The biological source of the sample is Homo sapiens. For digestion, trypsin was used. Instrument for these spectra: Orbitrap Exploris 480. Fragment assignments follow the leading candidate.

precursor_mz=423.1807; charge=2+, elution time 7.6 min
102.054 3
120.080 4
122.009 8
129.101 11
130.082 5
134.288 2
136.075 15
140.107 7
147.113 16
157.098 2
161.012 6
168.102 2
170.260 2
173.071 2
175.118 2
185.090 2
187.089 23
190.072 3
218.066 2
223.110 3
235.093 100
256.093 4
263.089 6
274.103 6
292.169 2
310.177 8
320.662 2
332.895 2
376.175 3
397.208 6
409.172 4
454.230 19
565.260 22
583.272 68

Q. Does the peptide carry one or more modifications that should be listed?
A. Yes. To report: methylthio (MMTS) blocking on C1.

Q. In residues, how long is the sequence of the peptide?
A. Residue count: 7.

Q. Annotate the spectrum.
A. 147.11 y1 +K; 310.18 y2 +Y; 397.21 y3 +S; 454.23 y4 +G; 583.27 y5 +E; 263.09 b2 +C[Methylthio]I; 129.10 y1-H2O; 292.17 y2-H2O; 565.26 y5-H2O; 122.01 a1; 235.09 a2; 256.09 int(EGS-H2O); 274.10 int(EGS); 102.05 immonium E; 136.08 immonium Y

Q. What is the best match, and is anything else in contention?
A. C[Methylthio]IEGSYK
Posterior probability: 99%
Close rivals: nothing close